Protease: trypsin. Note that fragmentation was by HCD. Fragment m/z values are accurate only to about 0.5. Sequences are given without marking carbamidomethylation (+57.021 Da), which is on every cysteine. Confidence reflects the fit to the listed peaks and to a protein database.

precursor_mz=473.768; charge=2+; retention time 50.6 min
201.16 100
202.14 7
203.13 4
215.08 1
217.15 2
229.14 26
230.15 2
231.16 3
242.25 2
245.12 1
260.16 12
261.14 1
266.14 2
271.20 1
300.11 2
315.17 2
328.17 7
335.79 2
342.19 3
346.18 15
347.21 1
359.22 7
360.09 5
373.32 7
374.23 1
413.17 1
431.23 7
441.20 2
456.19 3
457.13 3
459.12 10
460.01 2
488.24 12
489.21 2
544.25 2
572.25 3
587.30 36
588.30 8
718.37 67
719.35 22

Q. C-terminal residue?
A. Lysine (K)

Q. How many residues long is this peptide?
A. Its length is 8 residues.

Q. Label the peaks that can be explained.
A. a2 = 201.16 | b2 = 229.14 | y2 = 260.16 | b3-H2O = 342.19 | y3 = 373.32 | y3 isotope = 374.23 | a4 = 431.23 | b4-H2O = 441.20 | b4 = 459.12 | b4 isotope = 460.01 | y4 = 488.24 | y4 isotope = 489.21 | y5 = 587.30 | y5 isotope = 588.30 | y6 = 718.37 | y6 isotope = 719.35

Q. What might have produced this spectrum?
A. DLMVDILK
Conf.: almost certain

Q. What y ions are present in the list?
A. y2, y3, y4, y5 and y6.

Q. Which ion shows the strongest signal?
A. m/z 201.16: a2, the first 2 residues (DL), charge 1+, minus CO.